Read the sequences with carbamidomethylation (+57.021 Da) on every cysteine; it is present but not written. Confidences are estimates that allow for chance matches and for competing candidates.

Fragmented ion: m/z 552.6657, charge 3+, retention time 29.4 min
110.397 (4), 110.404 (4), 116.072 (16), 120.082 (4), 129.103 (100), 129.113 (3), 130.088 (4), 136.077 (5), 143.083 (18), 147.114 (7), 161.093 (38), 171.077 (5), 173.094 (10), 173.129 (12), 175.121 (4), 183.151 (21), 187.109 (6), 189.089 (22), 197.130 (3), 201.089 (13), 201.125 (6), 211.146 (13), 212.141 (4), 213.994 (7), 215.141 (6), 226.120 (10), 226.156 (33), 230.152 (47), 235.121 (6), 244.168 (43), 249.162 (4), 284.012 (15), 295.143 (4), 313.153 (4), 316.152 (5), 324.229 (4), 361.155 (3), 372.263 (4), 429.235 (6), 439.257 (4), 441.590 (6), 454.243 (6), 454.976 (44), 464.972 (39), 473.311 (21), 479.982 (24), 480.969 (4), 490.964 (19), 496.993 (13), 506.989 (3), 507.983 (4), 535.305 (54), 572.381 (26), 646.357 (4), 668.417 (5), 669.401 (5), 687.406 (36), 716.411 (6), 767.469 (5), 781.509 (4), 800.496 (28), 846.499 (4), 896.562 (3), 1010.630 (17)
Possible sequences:
1. TSSNKKPILDVTKPK [firm]
Formula: C73H130N20O23; Error: +8.1 ppm; Share of listed intensity explained: 45%; Cleavages seen: 9 of 14; Protein: Leucine zipper transcription factor-like protein 1 (LZTFL1, Q9NQ48); Location: 123-137; Organism: Homo sapiens; Measured neutral mass: 1654.975 Da; Order not shown by the fragments: T1-S2, S3-K6, P7-I8
Peak labels:
110.397 4 unknown
110.404 4 unknown
116.072 16 unknown
120.082 4 unknown
129.103 100 y1-18
129.113 3 unknown
130.088 4 y1-17
136.077 5 unknown
143.083 18 unknown
147.114 7 y1
161.093 38 a2
171.077 5 b2-18
173.094 10 unknown
173.129 12 unknown
175.121 4 unknown
183.151 21 unknown
187.109 6 unknown
189.089 22 b2
197.130 3 unknown
201.089 13 unknown
201.125 6 unknown
211.146 13 unknown
212.141 4 unknown
213.994 7 unknown
215.141 6 unknown
226.120 10 unknown
226.156 33 y2-18
230.152 47 unknown
235.121 6 unknown
244.168 43 y2
249.162 4 unknown
284.012 15 unknown
295.143 4 unknown
313.153 4 unknown
316.152 5 internal-DVT
324.229 4 internal-PIL
361.155 3 unknown
372.263 4 y3
429.235 6 internal-LDVT
439.257 4 internal-PILD
441.590 6 unknown
454.243 6 unknown
454.976 44 unknown
464.972 39 unknown
473.311 21 y4
479.982 24 unknown
480.969 4 unknown
490.964 19 unknown
496.993 13 unknown
506.989 3 unknown
507.983 4 unknown
535.305 54 unknown
572.381 26 y5
646.357 4 b6
668.417 5 unknown
669.401 5 y6-18
687.406 36 y6
716.411 6 unknown
767.469 5 unknown
781.509 4 unknown
800.496 28 y7
846.499 4 unknown
896.562 3 unknown
1010.630 17 y9

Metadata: The sample derives from Homo sapiens. Spectra were acquired by HCD fragmentation.